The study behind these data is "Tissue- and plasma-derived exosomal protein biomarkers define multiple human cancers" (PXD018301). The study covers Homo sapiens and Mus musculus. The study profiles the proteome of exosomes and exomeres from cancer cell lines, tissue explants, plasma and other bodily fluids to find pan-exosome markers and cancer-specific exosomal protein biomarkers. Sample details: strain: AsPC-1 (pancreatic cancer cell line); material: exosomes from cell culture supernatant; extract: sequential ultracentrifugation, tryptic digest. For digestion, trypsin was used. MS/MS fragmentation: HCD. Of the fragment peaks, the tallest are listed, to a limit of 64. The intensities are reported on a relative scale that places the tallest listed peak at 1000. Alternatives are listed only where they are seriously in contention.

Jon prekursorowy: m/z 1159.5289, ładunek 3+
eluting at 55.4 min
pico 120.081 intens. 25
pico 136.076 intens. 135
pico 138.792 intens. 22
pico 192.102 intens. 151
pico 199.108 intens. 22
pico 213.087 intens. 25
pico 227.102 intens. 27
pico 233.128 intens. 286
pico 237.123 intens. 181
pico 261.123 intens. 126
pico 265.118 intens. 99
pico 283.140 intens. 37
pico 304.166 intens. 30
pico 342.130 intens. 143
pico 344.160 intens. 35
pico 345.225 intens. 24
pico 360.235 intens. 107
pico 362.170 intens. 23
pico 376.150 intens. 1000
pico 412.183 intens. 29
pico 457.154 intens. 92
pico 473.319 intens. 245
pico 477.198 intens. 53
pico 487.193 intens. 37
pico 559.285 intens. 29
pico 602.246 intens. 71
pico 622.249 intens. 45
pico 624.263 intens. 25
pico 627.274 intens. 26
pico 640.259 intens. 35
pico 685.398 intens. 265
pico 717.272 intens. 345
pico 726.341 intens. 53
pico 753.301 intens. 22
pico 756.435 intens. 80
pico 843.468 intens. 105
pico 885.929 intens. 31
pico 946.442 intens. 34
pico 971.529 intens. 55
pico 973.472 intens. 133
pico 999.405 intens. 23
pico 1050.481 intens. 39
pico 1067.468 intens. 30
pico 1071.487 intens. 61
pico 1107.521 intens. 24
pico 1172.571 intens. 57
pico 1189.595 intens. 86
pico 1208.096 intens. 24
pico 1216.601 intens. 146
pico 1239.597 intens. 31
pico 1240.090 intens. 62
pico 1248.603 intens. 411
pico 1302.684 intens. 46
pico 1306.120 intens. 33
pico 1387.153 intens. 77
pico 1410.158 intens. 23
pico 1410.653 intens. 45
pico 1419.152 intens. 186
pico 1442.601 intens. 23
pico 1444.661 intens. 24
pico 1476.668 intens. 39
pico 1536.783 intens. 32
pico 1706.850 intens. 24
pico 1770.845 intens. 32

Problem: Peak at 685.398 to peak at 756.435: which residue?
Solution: The peaks are 71.037 apart, matching alanine (A) with residue mass 71.037.

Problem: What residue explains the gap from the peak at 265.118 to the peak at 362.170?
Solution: Delta = 97.052; match: proline (P) (residue mass 97.053).

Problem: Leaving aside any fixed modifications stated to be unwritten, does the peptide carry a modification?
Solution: Yes. To report: oxidation on M17 and dioxidation on W21.

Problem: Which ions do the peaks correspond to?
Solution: y3 (360.235), y4 (473.319), y6 (685.398), y7 (756.435), y8 (843.468), y9 (971.529), y10 (1189.595), y11 (1302.684), y13 (1536.783), y15 (1770.845), y15²⁺ (885.929), y19²⁺ (1107.521), y22²⁺ (1248.603), y25²⁺ (1419.152), y26²⁺ (1476.668), y28³⁺ (1071.487), b2 (265.118), b3 (362.170), b5 (640.259), y10-NH3 (1172.571), y15-CH4SO (1706.850), y22-CH4SO²⁺ (1216.601), y22-H2O²⁺ (1239.597), y22-NH3²⁺ (1240.090), y25-CH4SO²⁺ (1387.153), y25-H2O²⁺ (1410.158), y25-NH3²⁺ (1410.653), y26-CH4SO²⁺ (1444.661), b3-H2O (344.160), b5-H2O (622.249), a2 (237.123), int. TP (199.108), int. DP (213.087), int. PE (227.102), int. PY-CO (233.128), int. PY (261.123), int. PGQ (283.140), int. DPE (342.130), int. PYD (376.150), int. PGQE (412.183), int. DPED (457.154), int. TPYD (477.198), int. PYDPE (602.246), int. PEDPGQ (624.263), int. PGQETN (627.274), int. PYDPED (717.272), imm F (120.081), imm Y (136.076)

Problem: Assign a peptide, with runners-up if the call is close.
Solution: YTPYDPEDPGQETNVSM(+15.99)SFIW(+31.99)QSAPDIGRK (90%)